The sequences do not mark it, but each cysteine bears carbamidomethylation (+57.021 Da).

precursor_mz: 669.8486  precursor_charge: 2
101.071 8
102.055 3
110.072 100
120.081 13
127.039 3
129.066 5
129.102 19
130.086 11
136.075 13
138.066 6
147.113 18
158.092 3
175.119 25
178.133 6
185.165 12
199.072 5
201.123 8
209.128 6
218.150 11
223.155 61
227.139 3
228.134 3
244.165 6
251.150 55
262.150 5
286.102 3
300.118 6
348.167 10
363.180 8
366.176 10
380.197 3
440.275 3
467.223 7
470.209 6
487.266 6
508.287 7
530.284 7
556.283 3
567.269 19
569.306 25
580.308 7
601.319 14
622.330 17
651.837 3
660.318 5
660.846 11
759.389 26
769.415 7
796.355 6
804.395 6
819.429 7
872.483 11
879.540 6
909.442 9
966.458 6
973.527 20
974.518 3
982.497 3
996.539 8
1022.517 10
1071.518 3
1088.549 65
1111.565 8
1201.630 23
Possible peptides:
1) HLDTLHNFVSR (near certain, 99%)
Chemical formula: C59H91N19O17
Backbone bonds with an ion: 9 of 10
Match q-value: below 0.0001
Protein: Dystonin (DST, Q03001)
Protein positions: 697-707
Protein's organism: Homo sapiens
Neutral mass: 1337.683 Da
Residues whose order the peaks leave open: F8-V9
Annotated peaks: imm(H) (110.072); imm(F) (120.081); y1-NH3 (158.092); y1 (175.119); a2 (223.155); b2 (251.150); y2 (262.150); b3-H2O (348.167); b3 (366.176); y6++ (380.197); b4 (467.223); y8++ (487.266); y4 (508.287); b5 (580.308); y10++ (601.319); y5 (622.330); precursor-H2O++ (660.846); y6 (759.389); y8 (973.527); y9-NH3 (1071.518); y9 (1088.549); y10 (1201.630)

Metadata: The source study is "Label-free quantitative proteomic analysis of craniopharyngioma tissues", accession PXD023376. The sample originates from Homo sapiens. Recorded for this sample: material: tumor tissue; clinical group: adamantinomatous craniopharyngioma. Enzyme used for proteolysis: trypsin. Mass spectrometer Q Exactive Plus, fragmentation HCD.